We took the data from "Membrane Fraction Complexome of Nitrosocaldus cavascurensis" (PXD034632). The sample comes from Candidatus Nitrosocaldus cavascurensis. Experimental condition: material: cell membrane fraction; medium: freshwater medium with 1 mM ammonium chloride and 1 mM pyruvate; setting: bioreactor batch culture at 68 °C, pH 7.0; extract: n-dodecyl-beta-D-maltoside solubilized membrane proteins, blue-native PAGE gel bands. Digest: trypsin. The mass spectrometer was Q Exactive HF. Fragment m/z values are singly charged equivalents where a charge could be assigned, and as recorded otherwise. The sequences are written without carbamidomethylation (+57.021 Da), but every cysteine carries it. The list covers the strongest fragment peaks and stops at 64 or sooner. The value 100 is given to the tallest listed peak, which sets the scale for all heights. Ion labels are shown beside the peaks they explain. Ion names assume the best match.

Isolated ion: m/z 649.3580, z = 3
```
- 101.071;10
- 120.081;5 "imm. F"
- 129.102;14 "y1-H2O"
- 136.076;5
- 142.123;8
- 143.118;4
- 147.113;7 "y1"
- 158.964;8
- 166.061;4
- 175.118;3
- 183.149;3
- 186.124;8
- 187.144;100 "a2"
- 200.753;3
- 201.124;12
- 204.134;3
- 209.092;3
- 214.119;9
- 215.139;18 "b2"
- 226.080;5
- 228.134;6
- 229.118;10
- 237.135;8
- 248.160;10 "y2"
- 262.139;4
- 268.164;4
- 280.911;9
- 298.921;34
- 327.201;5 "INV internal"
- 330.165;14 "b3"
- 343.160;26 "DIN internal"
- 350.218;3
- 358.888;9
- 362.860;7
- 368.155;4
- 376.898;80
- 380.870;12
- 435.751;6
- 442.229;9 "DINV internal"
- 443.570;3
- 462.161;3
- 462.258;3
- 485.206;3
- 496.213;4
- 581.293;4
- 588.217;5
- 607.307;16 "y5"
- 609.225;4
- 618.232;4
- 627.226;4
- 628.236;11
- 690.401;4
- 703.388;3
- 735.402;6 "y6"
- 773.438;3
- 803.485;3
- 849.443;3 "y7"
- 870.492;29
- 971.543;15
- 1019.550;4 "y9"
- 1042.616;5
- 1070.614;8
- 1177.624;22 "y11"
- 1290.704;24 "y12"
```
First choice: TIDINVLGTGINKPFDTK
Assignment confidence: 99%
Close rivals: none
Mods: none
Molecular formula: C87H144N22O28
Theoretical neutral mass: 1945.0520 Da
Error: +0.1 ppm
Explained intensity: 41%
Bond coverage: 10 of 17
Protein's organism: Candidatus Nitrosocaldus
Neutral mass: 1945.052 Da